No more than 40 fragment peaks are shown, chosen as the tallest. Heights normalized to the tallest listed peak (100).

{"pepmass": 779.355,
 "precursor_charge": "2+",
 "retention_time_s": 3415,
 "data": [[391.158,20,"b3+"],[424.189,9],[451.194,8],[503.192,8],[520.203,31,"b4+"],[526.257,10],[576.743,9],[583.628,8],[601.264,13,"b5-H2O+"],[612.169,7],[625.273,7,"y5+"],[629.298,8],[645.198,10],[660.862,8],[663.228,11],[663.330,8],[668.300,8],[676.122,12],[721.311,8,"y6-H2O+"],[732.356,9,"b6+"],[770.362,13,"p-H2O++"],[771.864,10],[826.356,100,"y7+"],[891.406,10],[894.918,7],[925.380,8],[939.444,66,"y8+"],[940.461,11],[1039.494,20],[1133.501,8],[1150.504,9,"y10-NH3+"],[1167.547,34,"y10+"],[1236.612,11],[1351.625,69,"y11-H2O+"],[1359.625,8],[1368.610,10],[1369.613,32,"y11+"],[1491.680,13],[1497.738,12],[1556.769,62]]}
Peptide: STW(+15.99)EVISNSEDFK, fairly confident, 90%
Mods: oxidation on W3
Elemental formula: C68H100N16O26
Calculated monoisotopic mass: 1556.6995 Da
From protein: Calcium-activated chloride channel regulator 4 (CLCA4, Q14CN2)
Protein positions: 271-283
Protein's organism: Homo sapiens
Measured neutral mass: 1556.695 Da
Stretches of unproven order: S1-T2, S7-N8, S9-K13

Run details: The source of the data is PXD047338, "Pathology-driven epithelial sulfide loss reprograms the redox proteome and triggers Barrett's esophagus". This sample is of Homo sapiens origin. Recorded for this sample: material: esophageal biopsy. The sample was digested using trypsin. Spectra from timsTOF Pro 2.